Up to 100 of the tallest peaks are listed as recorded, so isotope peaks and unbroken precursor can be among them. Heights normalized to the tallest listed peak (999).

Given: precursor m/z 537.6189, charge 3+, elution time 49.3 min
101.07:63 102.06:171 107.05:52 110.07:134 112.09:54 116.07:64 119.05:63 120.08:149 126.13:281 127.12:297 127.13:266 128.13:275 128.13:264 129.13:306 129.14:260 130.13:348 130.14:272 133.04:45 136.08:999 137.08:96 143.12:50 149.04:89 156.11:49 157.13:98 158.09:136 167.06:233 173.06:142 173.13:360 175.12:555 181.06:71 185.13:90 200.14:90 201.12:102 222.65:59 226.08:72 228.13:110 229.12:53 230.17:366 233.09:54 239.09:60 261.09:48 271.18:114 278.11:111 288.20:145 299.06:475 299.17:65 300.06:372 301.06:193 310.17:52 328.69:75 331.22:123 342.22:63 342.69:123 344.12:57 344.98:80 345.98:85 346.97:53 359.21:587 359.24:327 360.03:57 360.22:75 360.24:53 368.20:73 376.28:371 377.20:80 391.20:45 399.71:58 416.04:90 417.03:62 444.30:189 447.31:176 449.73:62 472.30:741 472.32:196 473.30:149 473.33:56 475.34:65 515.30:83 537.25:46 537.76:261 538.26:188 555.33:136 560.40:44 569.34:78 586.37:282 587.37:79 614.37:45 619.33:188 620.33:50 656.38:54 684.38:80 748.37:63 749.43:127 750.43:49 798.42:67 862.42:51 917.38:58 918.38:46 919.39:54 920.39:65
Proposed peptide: [+229.1629]-EIM[+15.9949]ENYNIALR
Certainty: 99%
Modifications: a TMT 6/10/11-plex tag on the N-terminus and oxidation on M3
Precursor error: +0.7 ppm
Backbone bonds with an ion: 10 of 10
Observed mass: 1609.835 Da
Order not fixed by the main ion series: none
Matched peaks:
- y1+, 175.12
- y2+, 288.20
- y3+, 359.24
- y4+, 472.32
- y5+, 586.37
- y6+, 749.43
- b1+, 359.21
- b2+, 472.30
- b3+, 619.33
- b4+, 748.37
- b5+, 862.42
- y1-NH3+, 158.09
- y2-NH3+, 271.18
- y3-NH3+, 342.22
- y5-NH3+, 569.34
- b3-CH4SO+, 555.33
- b4-CH4SO+, 684.38
- b5-CH4SO+, 798.42
- a1+, 331.22
- a2+, 444.30
- IA-CO internal, 157.13
- IA internal, 185.13
- NI-CO internal, 200.14
- NI internal, 228.13
- NY internal, 278.11
- NIA internal, 299.17
- YNI internal, 391.20
- immonium E, 102.06
- immonium R-NH3, 112.09
- immonium Y, 136.08
- whole tag, 230.17
- reporter ion, 126.13
- reporter ion, 127.12
- reporter ion, 127.13
- reporter ion, 128.13
- reporter ion, 128.13
- reporter ion, 129.13
- reporter ion, 129.14
- reporter ion, 130.13
- reporter ion, 130.14
- immonium Y M+1, 137.08
- b1+ M+1, 360.22
- y3+ M+1, 360.24
- b2+ M+1, 473.30
- y4+ M+1, 473.33
- y5+ M+1, 587.37
- b3+ M+1, 620.33
- y6+ M+1, 750.43

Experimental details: The sample was sourced from Homo sapiens. Sample details: run type: fraction series; material: corneal stroma tissue (surgical lenticule); clinical group: myopia; tmt channels: low myopia (3 pools) and high myopia (3 pools); fraction: fraction 5. Cleaved with trypsin. Tandem mass spectra were obtained on Q Exactive by means of HCD fragmentation.